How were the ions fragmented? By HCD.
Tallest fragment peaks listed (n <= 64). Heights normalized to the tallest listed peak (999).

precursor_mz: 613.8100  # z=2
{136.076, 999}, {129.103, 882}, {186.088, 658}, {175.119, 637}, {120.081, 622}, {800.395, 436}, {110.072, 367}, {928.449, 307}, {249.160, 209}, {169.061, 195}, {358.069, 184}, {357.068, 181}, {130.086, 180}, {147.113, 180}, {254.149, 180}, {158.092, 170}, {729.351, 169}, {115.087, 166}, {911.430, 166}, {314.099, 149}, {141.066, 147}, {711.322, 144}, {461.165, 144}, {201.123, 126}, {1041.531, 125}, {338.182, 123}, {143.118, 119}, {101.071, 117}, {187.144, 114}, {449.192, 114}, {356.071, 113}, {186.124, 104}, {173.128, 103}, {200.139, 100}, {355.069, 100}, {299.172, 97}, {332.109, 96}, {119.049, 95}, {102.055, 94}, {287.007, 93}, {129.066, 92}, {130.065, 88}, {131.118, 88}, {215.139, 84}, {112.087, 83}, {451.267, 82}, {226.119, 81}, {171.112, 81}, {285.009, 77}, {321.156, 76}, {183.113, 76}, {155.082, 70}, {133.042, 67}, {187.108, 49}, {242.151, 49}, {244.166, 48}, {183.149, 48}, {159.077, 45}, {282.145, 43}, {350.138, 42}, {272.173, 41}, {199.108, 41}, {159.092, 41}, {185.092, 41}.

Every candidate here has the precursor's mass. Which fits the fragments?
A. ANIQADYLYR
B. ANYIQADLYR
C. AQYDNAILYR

A, peptide ANIQADYLYR.

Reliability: 99%
Fragment assignments:
- 136.076: imm. Y
- 186.088: b2+
- 175.119: y1+
- 800.395: y6+
- 928.449: y7+
- 169.061: b2-NH3+
- 158.092: a2+
- 729.351: y5+
- 911.430: y7-NH3+
- 1041.531: y8+
- 338.182: y2+
- 101.071: imm. Q
- 299.172: b3+
- 112.087: imm. R-NH3
- 451.267: y3+
- 321.156: y2-NH3+
- 282.145: b3-NH3+
- 350.138: internal ADY